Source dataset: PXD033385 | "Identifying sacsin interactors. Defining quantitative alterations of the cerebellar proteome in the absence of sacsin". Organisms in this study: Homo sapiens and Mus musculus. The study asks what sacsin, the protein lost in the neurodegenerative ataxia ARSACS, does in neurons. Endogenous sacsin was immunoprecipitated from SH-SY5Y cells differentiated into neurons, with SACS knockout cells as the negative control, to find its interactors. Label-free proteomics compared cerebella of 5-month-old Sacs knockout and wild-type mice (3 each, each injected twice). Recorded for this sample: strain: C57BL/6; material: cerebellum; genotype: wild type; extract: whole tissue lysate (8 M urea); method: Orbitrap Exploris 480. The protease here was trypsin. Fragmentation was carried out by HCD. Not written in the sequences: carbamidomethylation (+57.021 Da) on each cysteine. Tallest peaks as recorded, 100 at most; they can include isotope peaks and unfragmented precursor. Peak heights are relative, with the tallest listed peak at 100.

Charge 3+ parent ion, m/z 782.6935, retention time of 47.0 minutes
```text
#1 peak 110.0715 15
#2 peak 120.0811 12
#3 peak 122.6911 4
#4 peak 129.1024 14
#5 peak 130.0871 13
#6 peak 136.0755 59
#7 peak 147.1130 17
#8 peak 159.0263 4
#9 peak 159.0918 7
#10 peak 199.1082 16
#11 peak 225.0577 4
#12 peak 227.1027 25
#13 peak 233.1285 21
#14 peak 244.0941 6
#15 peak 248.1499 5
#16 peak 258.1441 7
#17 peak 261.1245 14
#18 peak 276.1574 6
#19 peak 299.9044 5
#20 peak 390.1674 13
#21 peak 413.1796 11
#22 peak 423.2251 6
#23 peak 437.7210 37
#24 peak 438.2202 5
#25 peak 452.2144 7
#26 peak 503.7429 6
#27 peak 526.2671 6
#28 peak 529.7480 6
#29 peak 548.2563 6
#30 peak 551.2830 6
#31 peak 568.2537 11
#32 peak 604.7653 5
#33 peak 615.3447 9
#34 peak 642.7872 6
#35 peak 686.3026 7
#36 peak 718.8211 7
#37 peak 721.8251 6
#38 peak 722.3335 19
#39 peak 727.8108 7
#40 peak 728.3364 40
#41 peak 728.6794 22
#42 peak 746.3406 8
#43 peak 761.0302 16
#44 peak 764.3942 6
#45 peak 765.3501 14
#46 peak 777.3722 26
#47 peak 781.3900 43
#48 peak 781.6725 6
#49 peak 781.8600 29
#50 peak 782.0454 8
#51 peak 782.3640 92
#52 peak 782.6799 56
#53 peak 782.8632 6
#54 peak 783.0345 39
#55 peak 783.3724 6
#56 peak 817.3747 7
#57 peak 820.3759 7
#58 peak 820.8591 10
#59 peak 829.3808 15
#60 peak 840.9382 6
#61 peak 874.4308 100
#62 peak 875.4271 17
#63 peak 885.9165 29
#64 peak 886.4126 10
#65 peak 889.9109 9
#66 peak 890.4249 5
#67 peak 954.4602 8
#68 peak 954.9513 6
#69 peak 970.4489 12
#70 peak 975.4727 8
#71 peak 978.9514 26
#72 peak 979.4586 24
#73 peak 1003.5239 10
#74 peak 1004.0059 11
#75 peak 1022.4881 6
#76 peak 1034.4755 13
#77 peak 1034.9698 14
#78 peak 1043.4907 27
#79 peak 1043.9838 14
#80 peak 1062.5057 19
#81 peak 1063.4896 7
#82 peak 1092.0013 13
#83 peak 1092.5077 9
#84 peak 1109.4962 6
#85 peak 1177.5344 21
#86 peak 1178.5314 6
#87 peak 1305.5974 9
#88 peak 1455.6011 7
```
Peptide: YPEWLQSHQDSTPPEQFEK
Est. probability: 99%
Calculated mass: 2345.0600 Da
Precursor mass error: -0.6 ppm
Explained intensity: 63%
Bond coverage: 17 of 18
Protein: Peroxisomal biogenesis factor 19 (Pex19, Q8VCI5)
Position in protein: 199-217
Organism: Mus musculus
Measured neutral mass: 2345.059 Da
Order taken from the database: P14-E15
Fragment assignments: H immonium at 110.0715, F immonium at 120.0811, y1-H2O at 129.1024, y1-NH3 at 130.0871, Y immonium at 136.0755, y1 at 147.1130, W immonium at 159.0918, internal-TP at 199.1082, internal-PE at 227.1027, a2 at 233.1285, internal-QD at 244.0941, y2-H2O at 258.1441, b2 at 261.1245, y2 at 276.1574, b3 at 390.1674, internal-PEW at 413.1796, y3 at 423.2251, y7++ at 437.7210, y7++ iso1 at 438.2202, internal-PPEQ at 452.2144, internal-PEWL at 526.2671, y4 at 551.2830, b10++ at 642.7872, b11++ at 686.3026, y12++ at 721.8251, b12-H2O++ at 727.8108, y18+++ at 728.3364, y13++ at 765.3501, y6 at 777.3722, b6 at 817.3747, y14-H2O++ at 820.3759, y14-NH3++ at 820.8591, y14++ at 829.3808, y7 at 874.4308, y7 iso1 at 875.4271, y15++ at 885.9165, y15++ iso1 at 886.4126, y16-NH3++ at 970.4489, y8 at 975.4727, y16++ at 978.9514, y16++ iso1 at 979.4586, y17-H2O++ at 1034.4755, y17-H2O++ iso1 at 1034.9698, y17++ at 1043.4907, y17++ iso1 at 1043.9838, y9 at 1062.5057, y18++ at 1092.0013, y18++ iso1 at 1092.5077, y10 at 1177.5344, y10 iso1 at 1178.5314, y11 at 1305.5974, b12-NH3 at 1455.6011